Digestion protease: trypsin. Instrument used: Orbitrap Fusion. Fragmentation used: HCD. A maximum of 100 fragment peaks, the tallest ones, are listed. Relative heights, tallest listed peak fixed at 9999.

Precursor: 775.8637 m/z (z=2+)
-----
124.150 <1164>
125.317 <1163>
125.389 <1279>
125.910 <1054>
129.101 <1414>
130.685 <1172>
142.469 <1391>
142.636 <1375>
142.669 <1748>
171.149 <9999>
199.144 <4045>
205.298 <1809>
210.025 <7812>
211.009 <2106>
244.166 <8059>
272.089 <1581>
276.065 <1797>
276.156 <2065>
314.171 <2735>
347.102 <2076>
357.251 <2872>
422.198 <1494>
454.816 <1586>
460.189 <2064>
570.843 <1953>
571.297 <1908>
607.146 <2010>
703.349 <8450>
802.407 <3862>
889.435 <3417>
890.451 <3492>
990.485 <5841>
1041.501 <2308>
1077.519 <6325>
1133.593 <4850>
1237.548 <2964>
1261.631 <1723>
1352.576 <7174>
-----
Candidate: VVDC(cam)STSVC(cam)GELPK, 99%
Modifications: carbamidomethylation on C4 and carbamidomethylation on C9
Bond coverage: 9 of 13
Measured neutral mass: 1549.713 Da
Annotation: 129.101 -> y1-18 | 171.149 -> a2 | 199.144 -> b2 | 244.166 -> y2 | 276.065 -> DC(cam) internal | 314.171 -> b3 | 347.102 -> C(cam)GE internal | 357.251 -> y3 | 703.349 -> y6 | 802.407 -> y7 | 889.435 -> y8 | 990.485 -> y9 | 1077.519 -> y10 | 1237.548 -> y11 | 1352.576 -> y12